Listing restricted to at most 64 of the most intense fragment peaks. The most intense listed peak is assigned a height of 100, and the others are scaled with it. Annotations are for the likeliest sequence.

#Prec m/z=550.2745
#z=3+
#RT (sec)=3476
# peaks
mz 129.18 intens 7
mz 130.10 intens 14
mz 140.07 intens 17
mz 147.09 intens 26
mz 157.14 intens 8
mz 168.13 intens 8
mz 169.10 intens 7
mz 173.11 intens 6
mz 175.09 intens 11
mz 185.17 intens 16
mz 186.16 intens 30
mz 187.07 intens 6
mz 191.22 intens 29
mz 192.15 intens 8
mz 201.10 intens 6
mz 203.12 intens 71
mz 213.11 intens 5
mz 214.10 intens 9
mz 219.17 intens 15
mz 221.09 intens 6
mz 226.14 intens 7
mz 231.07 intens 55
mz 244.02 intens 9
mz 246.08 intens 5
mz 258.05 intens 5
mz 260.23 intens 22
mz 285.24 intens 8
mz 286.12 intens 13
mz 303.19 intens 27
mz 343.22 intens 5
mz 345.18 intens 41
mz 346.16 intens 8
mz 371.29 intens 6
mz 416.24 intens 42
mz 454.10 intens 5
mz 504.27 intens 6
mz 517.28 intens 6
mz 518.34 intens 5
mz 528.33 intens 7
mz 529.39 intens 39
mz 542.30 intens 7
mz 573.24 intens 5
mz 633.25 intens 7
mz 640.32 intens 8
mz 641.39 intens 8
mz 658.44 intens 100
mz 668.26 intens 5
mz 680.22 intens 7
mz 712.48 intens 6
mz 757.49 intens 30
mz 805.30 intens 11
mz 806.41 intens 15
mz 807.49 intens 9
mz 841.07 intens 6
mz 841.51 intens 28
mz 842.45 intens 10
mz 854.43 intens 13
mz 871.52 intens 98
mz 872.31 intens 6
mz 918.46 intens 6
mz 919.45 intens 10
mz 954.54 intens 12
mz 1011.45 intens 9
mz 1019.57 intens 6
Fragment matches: 147.09 y1 +K | 231.07 y4²⁺ +DKA | 633.25 y6 +DG | 805.30 y8 +GD | 918.46 y9 +L | 573.24 y11²⁺ +QV | 219.17 b2 +FA | 203.12 b4²⁺ +EG | 504.27 b5 +V | 129.18 y1-H2O | 130.10 y1-NH3 | 191.22 a2
Best candidate: FAEGVQVLGDDGDKAK (prob. 90%)
Calculated mass: 1647.8104 Da
Precursor mass error: -5.3 ppm
Intensity explained: 24%
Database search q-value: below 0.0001
Residues the ladder does not order: F1-A2, E3-G4, Q6-V7, G9-D10, D11-G12, D13-A15

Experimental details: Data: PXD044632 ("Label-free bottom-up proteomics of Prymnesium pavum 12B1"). Species: Prymnesium parvum. Conditions of this sample: strain: 12B1; material: lyophilized cell pellet; extract: tryptic peptides (urea/SDS lysate). Protein digestion was performed with trypsin. Tandem mass spectra were obtained on Orbitrap Fusion by means of HCD fragmentation. Low-resolution MS/MS; allow 0.5 m/z on fragment masses.